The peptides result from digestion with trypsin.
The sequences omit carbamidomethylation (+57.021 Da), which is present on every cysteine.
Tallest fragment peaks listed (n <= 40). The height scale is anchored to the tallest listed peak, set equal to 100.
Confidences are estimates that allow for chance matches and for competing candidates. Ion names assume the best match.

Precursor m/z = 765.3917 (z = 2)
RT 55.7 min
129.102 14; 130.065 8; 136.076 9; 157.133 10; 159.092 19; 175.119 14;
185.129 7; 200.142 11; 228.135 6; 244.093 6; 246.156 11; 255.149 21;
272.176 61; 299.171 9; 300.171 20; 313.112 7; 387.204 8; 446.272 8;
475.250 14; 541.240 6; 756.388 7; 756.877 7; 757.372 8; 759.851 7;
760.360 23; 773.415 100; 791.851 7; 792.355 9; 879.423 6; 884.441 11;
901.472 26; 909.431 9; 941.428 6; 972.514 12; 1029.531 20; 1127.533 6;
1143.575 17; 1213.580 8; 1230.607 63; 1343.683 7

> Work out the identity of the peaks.
159.092 (Imm-W), 175.119 (y1+), 246.156 (y2+), 272.176 (a2+), 300.171 (b2+), 387.204 (b3+), 446.272 (y4+), 541.240 (b5-NH3+), 756.388 (precursor-H2O++), 756.877 (precursor-NH3++), 757.372 (precursor-NH3++ 13C), 773.415 (y7+), 884.441 (y8-NH3+), 901.472 (y8+), 972.514 (y9+), 1029.531 (y10+), 1143.575 (y11+), 1213.580 (y12-NH3+), 1230.607 (y12+), 1343.683 (y13+)

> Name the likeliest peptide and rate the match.
WLSNGAQPTETVAR
Confidence in the match: near certain, 99%

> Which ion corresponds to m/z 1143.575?
That's y11+ at m/z 1143.575, in other words the last 11 residues (NGAQPTETVAR), charge 1+.

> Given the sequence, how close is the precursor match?
The calculated m/z equals 765.3890; accordingly, the error equals +3.6 ppm.

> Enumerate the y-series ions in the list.
y1, y2, y4, y7, y8, y9, y10, y11, y12 and y13.

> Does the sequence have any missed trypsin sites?
It has none.